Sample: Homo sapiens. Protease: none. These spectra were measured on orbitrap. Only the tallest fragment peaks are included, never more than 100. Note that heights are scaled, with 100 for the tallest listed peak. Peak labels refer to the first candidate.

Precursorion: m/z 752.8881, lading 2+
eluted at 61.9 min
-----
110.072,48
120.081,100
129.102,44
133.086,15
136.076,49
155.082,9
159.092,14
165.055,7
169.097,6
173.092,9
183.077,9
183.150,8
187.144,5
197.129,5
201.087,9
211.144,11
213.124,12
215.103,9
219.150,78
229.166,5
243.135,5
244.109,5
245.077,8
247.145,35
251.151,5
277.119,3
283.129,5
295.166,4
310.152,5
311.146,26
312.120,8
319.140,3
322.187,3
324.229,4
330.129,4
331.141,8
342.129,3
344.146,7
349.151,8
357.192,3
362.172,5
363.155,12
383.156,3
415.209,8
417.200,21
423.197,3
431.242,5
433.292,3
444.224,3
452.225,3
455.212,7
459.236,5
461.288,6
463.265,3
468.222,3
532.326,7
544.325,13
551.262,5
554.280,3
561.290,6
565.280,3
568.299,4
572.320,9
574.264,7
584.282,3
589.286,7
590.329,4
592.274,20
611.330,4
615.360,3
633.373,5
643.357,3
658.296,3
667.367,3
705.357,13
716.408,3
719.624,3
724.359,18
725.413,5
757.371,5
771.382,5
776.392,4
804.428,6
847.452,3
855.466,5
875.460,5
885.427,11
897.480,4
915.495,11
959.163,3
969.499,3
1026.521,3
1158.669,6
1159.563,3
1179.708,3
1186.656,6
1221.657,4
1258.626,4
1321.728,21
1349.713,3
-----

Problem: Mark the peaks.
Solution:
- y2 +TY, 283.13
- y4 +AT, 455.21
- y5 +H, 592.27
- y6 +I, 705.36
- y8 +PL, 915.50
- y10 +DE, 1159.56
- y11 +V, 1258.63
- b2 +VF, 247.15
- y5-H2O, 574.26
- y8-H2O, 897.48
- y9-H2O, 1026.52
- a2, 219.15
- internal AT-H2O, 155.08
- internal AT, 173.09
- internal PL-CO, 183.15
- internal PL, 211.14
- internal VD, 215.10
- internal DE, 245.08
- internal IH, 251.15
- internal HAT, 310.15
- internal IHA, 322.19
- internal PLI, 324.23
- internal DEP, 342.13
- internal VDE, 344.15
- internal FVD, 362.17
- internal PLIH, 461.29
- internal PLIHA, 532.33
- internal PLIHAT, 633.37
- immonium H, 110.07
- immonium F, 120.08
- immonium Y, 136.08

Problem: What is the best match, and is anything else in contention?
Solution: VFVDEPLIHATTY, very strong, 99%

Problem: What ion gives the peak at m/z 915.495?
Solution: That peak, m/z 915.495, is y8: the last 8 residues (PLIHATTY), charge 1+.

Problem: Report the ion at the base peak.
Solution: The identity of the m/z 120.081 peak is immonium F: the immonium ion of phenylalanine.

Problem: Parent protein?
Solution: Kinectin (KTN1, Q86UP2), residues 221 to 233.

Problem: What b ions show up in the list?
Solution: b2.